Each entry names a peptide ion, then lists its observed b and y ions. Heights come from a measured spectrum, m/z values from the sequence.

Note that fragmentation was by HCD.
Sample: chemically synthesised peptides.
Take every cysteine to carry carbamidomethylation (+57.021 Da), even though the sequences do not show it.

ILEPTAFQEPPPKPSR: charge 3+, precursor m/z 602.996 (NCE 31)
175.119	100	y1
227.175	84	b2
341.206	25	y6 2+
356.218	25	b3
359.204	20	y3
389.732	36	y7 2+
454.253	12	y8 2+
487.299	2	y4
518.283	18	y9 2+
584.352	36	y5
591.817	22	y10 2+
627.336	21	y11 2+
677.859	10	y12 2+
681.404	16	y6
726.386	45	y13 2+
773.419	11	b14 2+
778.457	83	y7
790.907	8	y14 2+
847.449	9	y15 2+
900.483	89	b8
907.500	24	y8
1035.558	13	y9
1182.627	3	y10
1253.664	3	y11
1354.711	1	y12
1451.764	1	y13

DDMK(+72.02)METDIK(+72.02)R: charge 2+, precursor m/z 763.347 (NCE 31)
175.119	91	y1
231.061	8	b2
362.102	22	b3
375.235	21	y2
488.319	24	y3
562.218	18	b4
576.233	3	b9 2+
582.800	1	y8 2+
603.346	23	y4
648.320	4	y9 2+
676.291	2	b10 2+
693.258	1	b5
704.394	43	y5
822.301	2	b6
833.436	62	y6
964.477	100	y7
1038.375	1	b8
1164.593	15	y8
1295.633	1	y9

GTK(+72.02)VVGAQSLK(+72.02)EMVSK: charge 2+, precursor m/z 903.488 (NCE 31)
147.113	12	y1
234.145	19	y2
333.213	10	y3
359.193	100	b3
407.227	3	b8 2+
458.261	57	b4
464.254	12	y4
497.268	3	y8 2+
557.329	3	b5
593.296	28	y5
625.326	5	y11 2+
685.388	1	b7
793.412	27	y6
824.453	1	y14 2+
906.496	7	y7
993.529	14	y8
1121.587	11	y9
1192.624	7	y10
1249.646	59	y11
1348.714	32	y12
1447.782	1	y13
1748.946	1	y15

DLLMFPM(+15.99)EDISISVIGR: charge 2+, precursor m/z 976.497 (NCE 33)
175.119	66	y1
229.118	84	b2
232.140	13	y2
342.202	100	b3
473.243	12	b4
531.325	16	y5
666.845	30	y12 2+
731.441	26	y7
844.525	20	y8
1088.595	21	y10
1235.630	34	y11
1332.683	54	y12
1479.751	12	y13

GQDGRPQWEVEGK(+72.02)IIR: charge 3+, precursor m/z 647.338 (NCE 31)
175.119	71	y1
186.087	67	b2
288.203	21	y2
301.114	1	b3
301.205	4	y4 2+
306.148	2	b6 2+
370.178	3	b7 2+
401.287	15	y3
463.217	16	b8 2+
508.293	1	y8 2+
514.237	7	b5
527.739	14	b9 2+
577.273	10	b10 2+
601.332	1	y9 2+
601.403	2	y4
611.290	3	b6
641.794	1	b11 2+
658.425	63	y5
739.348	16	b7
787.467	74	y6
820.449	43	y13 2+
877.963	100	y14 2+
886.536	47	y7
925.427	15	b8
1015.578	16	y8
1054.470	14	b9
1153.538	13	b10
1201.658	4	y9
1339.603	1	b12

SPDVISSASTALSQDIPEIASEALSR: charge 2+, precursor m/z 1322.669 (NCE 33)
175.119	23	y1
185.092	5	b2
262.151	13	y2
300.119	26	b3
399.187	22	b4
446.272	11	y4
512.271	15	b5
599.304	10	b6
662.347	10	y6
733.384	19	y7
846.468	11	y8
1072.563	100	y10
1185.647	27	y11
1300.674	31	y12
1428.733	16	y13
1515.765	43	y14
1628.849	19	y15
1699.886	10	y16
1800.934	8	y17
1887.966	13	y18

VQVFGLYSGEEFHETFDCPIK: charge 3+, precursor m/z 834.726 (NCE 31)
147.113	22	y1
228.134	100	b2
259.144	1	y4 2+
260.197	13	y2
327.203	10	b3
357.250	10	y3
474.271	1	b4
505.237	5	y8 2+
517.280	13	y4
531.293	4	b5
632.307	23	y5
647.300	2	y10 2+
747.357	24	b13 2+
776.343	6	y12 2+
779.376	6	y6
804.854	3	y13 2+
848.370	5	y14 2+
880.423	7	y7
929.901	6	y15 2+
986.443	2	y16 2+
1009.466	7	y8
1014.954	10	y17 2+
1088.488	10	y18 2+
1138.022	10	y19 2+
1146.525	5	y9
1293.593	1	y10
1422.636	3	y11
1551.678	1	y12
1608.700	3	y13
1695.732	2	y14

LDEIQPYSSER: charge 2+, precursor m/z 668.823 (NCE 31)
175.119	53	y1
229.118	51	b2
358.161	87	b3
369.674	10	y6 2+
471.245	9	b4
478.226	10	y4
599.304	4	b5
641.289	14	y5
738.342	100	y6
859.420	2	b7
866.400	74	y7
946.452	1	b8
979.484	8	y8
1108.527	10	y9
1223.554	2	y10